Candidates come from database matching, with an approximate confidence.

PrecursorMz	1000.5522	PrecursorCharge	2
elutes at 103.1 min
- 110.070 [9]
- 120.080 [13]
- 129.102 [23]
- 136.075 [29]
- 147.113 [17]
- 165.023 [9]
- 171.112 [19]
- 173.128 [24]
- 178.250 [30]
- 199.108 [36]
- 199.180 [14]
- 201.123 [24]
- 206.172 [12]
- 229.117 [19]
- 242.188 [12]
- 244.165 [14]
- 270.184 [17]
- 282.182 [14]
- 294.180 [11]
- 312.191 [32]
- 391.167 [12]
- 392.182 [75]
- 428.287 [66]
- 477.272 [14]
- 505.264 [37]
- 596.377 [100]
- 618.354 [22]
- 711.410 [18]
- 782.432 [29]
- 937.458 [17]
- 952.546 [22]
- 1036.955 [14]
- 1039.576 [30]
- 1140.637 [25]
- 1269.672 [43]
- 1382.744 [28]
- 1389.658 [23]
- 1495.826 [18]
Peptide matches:
* IDYILLETSGIADPAPIAK, high, 99%
Modified residues: none; Elemental formula: C92H150N20O29; Share of listed intensity explained: 69%; Cleavages seen: 13 of 18; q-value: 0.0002; Measured neutral mass: 1999.090 Da
Annotated peaks: 129.102 -> y1-H2O; 136.075 -> immonium Y; 147.113 -> y1; 171.112 -> internal-GI; 201.123 -> a2; 229.117 -> b2; 282.182 -> internal-API; 392.182 -> b3; 428.287 -> y4; 477.272 -> a4; 505.264 -> b4; 596.377 -> y6; 618.354 -> b5; 711.410 -> y7; 782.432 -> y8; 952.546 -> y10; 1039.576 -> y11; 1140.637 -> y12; 1269.672 -> y13; 1382.744 -> y14; 1495.826 -> y15

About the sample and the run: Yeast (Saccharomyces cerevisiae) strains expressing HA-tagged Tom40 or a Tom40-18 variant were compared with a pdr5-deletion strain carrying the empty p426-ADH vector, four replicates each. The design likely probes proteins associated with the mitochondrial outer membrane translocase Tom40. Enzyme: trypsin. Spectra were acquired by HCD fragmentation.